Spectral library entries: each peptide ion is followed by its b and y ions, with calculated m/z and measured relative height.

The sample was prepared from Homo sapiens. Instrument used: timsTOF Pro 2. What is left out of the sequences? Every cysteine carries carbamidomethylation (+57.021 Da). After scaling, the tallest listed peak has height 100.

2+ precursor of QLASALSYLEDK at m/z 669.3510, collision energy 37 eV
262.1397 42 y2
391.1823 67 y3
504.2664 57 y4
667.3297 12 y5
754.3618 54 y6
867.4458 47 y7
938.4829 100 y8
1025.5150 86 y9
1096.5521 27 y10

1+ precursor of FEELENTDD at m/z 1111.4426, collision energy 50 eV
277.1183 43 b2
406.1609 69 b3
464.1623 42 y4
519.2449 26 b4
593.2050 41 y5
648.2875 100 b5
706.2890 25 y6
762.3304 46 b6
835.3316 32 y7
863.3781 49 b7
978.4051 18 b8

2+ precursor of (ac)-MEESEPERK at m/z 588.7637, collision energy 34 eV
303.1009 100 b2
303.2139 48 y2
432.1435 49 b3
519.1755 82 b4
529.3093 34 y4
658.3519 52 y5
745.3839 55 y6
874.4265 9 y7
1003.4691 67 y8

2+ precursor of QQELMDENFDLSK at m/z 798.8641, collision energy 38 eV
234.1448 100 y2
347.2289 9 y3
462.2558 21 y4
499.2511 63 b4
609.3243 68 y5
723.3672 47 y6
852.4098 59 y7
967.4367 42 y8
1098.4772 22 y9
1211.5613 21 y10
1340.6039 26 y11

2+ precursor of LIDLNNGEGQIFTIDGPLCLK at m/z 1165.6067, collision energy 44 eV
342.2024 49 b3
420.2275 40 y3
569.3293 100 b5
683.3723 69 b6
687.3858 86 y6
802.4128 84 y7
869.4363 61 b8
915.4968 30 y8
1016.5445 45 y9
1054.5164 44 b10
1167.6005 45 b11
1276.6970 34 y11
1528.8005 46 b14

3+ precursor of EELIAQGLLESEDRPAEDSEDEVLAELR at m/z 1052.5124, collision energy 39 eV
259.0925 100 b2
372.1765 75 b3
485.2606 30 b4
488.2827 70 y4
556.2977 49 b5
601.3668 64 y5
684.3563 91 b6
741.3777 39 b7
786.8730 96 y14^2
854.4618 38 b8
864.9236 84 y15^2
940.9655 62 b17^2
944.5048 25 y8
1030.4744 73 y18^2
1073.5474 61 y9
1094.9956 10 y19^2
1151.5377 91 y20^2
1183.6205 45 b11
1236.5905 72 y22^2
1300.6198 33 y23^2
1334.6272 81 b24^2
1336.1383 83 y24^2
1370.1458 28 b25^2
1392.6803 53 y25^2

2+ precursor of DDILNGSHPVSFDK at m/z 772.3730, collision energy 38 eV
344.1452 66 b3
409.2082 61 y3
457.2293 40 b4
496.2402 38 y4
571.2722 15 b5
628.2937 29 b6
692.3614 100 y6
829.4203 15 y7
852.3846 60 b8
916.4523 7 y8
949.4374 29 b9
973.4738 56 y9
1048.5059 17 b10
1087.5167 45 y10
1200.6007 41 y11
1282.6062 40 b12
1397.6332 44 b13

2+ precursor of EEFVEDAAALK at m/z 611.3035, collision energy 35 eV
259.0925 27 b2
331.2340 14 y3
402.2711 49 y4
406.1609 35 b3
473.3082 51 y5
588.3351 60 y6
634.2719 24 b5
717.3777 100 y7
816.4462 53 y8
963.5146 18 y9

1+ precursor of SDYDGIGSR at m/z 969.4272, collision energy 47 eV
432.2565 89 y4
481.1565 73 b4
489.2780 100 y5
538.1780 47 b5
604.3049 37 y6
651.2620 50 b6
767.3682 92 y7
795.3156 32 b8

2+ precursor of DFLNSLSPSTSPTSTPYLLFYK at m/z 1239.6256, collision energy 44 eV
457.2445 23 y3
777.3777 96 b7
943.5287 100 y7
1062.5103 40 b10
1149.5422 71 b11
1535.7224 79 b15

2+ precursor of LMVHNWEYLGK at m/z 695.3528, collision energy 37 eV
317.2183 54 y3
480.2816 49 y4
481.2592 100 b4
595.3021 28 b5
609.3243 41 y5
781.3814 24 b6
795.4036 23 y6
909.4465 37 y7
910.4240 7 b7
1046.5054 40 y8
1073.4873 17 b8
1145.5739 36 y9
1186.5714 57 b9